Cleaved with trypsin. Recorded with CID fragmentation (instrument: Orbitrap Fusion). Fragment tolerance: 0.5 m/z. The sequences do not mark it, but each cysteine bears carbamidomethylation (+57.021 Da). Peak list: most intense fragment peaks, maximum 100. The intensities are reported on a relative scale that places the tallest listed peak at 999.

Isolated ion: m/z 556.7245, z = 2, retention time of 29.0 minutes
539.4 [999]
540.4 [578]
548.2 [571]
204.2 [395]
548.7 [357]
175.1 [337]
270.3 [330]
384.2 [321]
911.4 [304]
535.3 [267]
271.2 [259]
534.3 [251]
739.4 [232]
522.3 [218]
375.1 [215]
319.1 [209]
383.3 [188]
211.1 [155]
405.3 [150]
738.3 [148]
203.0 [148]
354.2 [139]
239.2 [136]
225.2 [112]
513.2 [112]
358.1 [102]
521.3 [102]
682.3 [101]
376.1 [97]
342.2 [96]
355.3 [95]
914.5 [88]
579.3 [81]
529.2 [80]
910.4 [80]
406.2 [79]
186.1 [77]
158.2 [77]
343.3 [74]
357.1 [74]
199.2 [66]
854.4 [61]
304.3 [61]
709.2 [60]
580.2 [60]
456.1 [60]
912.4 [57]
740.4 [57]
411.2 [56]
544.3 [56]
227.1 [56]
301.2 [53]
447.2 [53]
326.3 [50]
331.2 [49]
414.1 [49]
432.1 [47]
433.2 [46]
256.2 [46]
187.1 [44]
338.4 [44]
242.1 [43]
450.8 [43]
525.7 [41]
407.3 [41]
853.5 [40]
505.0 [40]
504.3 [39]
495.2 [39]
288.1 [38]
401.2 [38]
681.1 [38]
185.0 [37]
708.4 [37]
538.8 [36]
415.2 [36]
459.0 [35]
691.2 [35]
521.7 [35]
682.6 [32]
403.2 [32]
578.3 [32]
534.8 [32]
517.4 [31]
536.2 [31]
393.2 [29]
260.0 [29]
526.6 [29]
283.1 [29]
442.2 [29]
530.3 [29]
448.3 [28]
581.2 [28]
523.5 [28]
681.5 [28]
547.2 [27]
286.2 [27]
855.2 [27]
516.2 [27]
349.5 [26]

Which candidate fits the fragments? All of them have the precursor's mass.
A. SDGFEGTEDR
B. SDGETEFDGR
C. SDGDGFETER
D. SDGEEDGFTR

Selected: C, SDGDGFETER. Matched b and y ions: 9 for A, 7 for B, 16 for C and 7 for D.

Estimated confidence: 99%
Fragment annotation: 175.1 (y1), 534.3 (y4), 375.1 (b4), 405.3 (y3), 738.3 (y6), 203.0 (b2), 513.2 (y9++), 358.1 (b4-NH3), 579.3 (b6), 910.4 (y8), 357.1 (b4-H2O), 304.3 (y2), 414.1 (b5-H2O), 432.1 (b5), 242.1 (b3-H2O), 185.0 (b2-H2O), 260.0 (b3), 286.2 (y2-H2O), 516.2 (y4-H2O)